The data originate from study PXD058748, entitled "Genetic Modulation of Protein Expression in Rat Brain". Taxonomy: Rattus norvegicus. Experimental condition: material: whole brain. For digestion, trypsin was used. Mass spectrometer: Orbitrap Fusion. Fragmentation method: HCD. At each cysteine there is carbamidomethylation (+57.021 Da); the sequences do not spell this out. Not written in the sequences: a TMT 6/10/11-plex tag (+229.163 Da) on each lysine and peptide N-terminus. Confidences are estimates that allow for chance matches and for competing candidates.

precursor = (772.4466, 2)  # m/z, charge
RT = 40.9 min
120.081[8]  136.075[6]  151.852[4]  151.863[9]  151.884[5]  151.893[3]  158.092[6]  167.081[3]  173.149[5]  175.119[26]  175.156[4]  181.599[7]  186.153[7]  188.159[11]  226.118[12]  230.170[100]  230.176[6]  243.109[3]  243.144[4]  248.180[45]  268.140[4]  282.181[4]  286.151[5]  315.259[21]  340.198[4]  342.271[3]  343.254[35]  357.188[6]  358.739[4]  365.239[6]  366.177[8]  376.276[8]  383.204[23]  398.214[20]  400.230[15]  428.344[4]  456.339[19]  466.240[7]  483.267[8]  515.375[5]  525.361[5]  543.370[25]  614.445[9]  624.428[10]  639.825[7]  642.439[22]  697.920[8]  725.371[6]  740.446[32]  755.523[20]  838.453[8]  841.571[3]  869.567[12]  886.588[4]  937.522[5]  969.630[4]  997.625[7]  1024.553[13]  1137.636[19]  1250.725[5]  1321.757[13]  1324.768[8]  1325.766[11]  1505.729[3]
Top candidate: LLSVLNQM(ox)PQR (99%)
Modified residues: oxidation on M8
Calculated mass: 1542.8755 Da
Mass error: +2.0 ppm
Matched intensity: 63%
Cleavages seen: 9 of 10
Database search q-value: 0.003
Protein: Neurobeachin (Nbea, A0A8I6AP41)
Position in protein: 208-218
Taxon: Rattus norvegicus
Measured neutral mass: 1542.879 Da
Marked peaks:
230.170 cleaved tag
343.254 b1
740.446 prec-CH4SO^2+
175.119 y1
543.370 b3
383.204 y3-NH3
642.439 b4
315.259 a1
755.523 b5
1137.636 y10-CH4SO
456.339 b2
400.230 y3
1024.553 y9-CH4SO
869.567 b6
624.428 b4-H2O
614.445 a4
483.267 y4-CH4SO
838.453 y7-CH4SO
997.625 b7
158.092 y1-NH3
725.371 y6-CH4SO
286.151 y2-NH3
525.361 b3-H2O
515.375 a3
937.522 y8-CH4SO
428.344 a2
969.630 a7
841.571 a6